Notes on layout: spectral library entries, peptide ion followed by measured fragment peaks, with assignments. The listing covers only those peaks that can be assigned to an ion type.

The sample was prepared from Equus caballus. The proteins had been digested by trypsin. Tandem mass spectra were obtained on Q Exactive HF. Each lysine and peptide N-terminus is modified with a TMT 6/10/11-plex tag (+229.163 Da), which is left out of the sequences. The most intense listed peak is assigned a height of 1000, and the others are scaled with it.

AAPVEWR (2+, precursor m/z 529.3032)
112.0871	117 Imm-R-NH3;
158.0923	323 y_1-NH3;
159.0915	525 Imm-W;
169.1334	121 int. PV-CO;
175.1188	971 y_1;
197.1284	102 int. PV;
230.1698	980 cleaved tag;
273.2118	197 a_1;
301.2065	413 b_1;
326.1711	175 int. PVE;
344.1712	225 y_2-NH3;
344.2487	187 a_2;
361.1977	1000 y_2;
372.2438	746 b_2;
397.2076	73 int. APVE;
469.2972	120 b_3;
540.3705	202 a_4;
568.3655	333 b_4;
571.2921	202 y_4-H2O;
669.3354	70 y_5-NH3;
669.4132	160 a_5;
686.3611	152 y_5;
697.4077	406 b_5;
757.3987	110 y_6
Estimated confidence: 99%

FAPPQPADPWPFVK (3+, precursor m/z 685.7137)
120.0808	28 Imm-F;
141.1020	82 int. AP-CO;
159.0914	202 Imm-W;
169.0969	87 int. AP;
185.0918	43 int. DP-CO;
195.1125	16 int. PP;
213.0866	38 int. DP;
217.1332	213 int. PF-CO;
226.1182	78 int. PQ;
230.1697	293 cleaved tag;
245.1281	133 int. PF;
256.1439	329 int. PW-CO;
284.1233	377 int. PAD;
284.1383	199 int. PW;
323.1707	175 int. PPQ;
344.1961	27 int. PFV;
349.2428	87 a_1;
360.2357	64 y_4²⁺;
376.2750	423 y_1;
377.2378	298 b_1;
381.1759	42 int. PADP;
394.2073	24 int. APPQ;
399.1656	21 int. DPW;
420.2801	119 a_2;
448.2751	1000 b_2;
475.3436	397 y_2;
491.2603	42 int. PPQPA;
509.2357	24 int. PQPAD;
545.3279	109 b_3;
606.2872	204 int. PPQPAD;
622.4119	258 y_3;
719.4645	892 y_4;
742.4441	125 a_5;
770.4388	345 b_5;
905.5445	36 y_5;
938.5305	20 b_7;
1002.5965	57 y_6;
1053.5552	76 b_8
Estimated confidence: 99%